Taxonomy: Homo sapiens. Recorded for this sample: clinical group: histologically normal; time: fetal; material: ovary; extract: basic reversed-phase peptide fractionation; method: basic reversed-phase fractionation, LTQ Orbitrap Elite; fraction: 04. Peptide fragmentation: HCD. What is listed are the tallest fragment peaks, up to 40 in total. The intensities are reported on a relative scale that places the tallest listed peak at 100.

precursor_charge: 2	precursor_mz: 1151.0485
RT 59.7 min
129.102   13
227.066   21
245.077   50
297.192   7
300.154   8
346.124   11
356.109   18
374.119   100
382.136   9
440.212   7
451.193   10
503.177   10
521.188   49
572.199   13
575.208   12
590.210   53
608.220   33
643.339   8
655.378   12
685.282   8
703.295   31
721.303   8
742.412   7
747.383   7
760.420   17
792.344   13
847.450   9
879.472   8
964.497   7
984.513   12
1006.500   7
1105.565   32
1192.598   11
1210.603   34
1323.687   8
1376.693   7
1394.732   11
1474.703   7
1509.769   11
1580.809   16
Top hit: [Acetyl]-SDEFSLADALPEHSPAKTSAVS
Certainty: confident, 99%
Next best: n/a
Modified residues: acetylation on the N-terminus
Elemental formula: C99H153N25O38
Bonds covered: 12 of 21
From protein: MAPK-interacting and spindle-stabilizing protein-like (MAPK1IP1L, Q8NDC0)
Position in protein: 2-23
Peak labels:
129.102   13 unassigned
227.066   21 b2-H2O
245.077   50 b2
297.192   7 internal PAK
300.154   8 internal LAD
346.124   11 a3
356.109   18 b3-H2O
374.119   100 b3
382.136   9 unassigned
440.212   7 unassigned
451.193   10 internal PEHS
503.177   10 b4-H2O
521.188   49 b4
572.199   13 unassigned
575.208   12 unassigned
590.210   53 b5-H2O
608.220   33 b5
643.339   8 unassigned
655.378   12 unassigned
685.282   8 unassigned
703.295   31 b6-H2O
721.303   8 b6
742.412   7 y8-H2O
747.383   7 unassigned
760.420   17 y8
792.344   13 b7
847.450   9 y9
879.472   8 unassigned
964.497   7 y19^2+
984.513   12 y10
1006.500   7 unassigned
1105.565   32 unassigned
1192.598   11 y12-H2O
1210.603   34 y12
1323.687   8 y13
1376.693   7 y14-H2O
1394.732   11 y14
1474.703   7 unassigned
1509.769   11 y15
1580.809   16 y16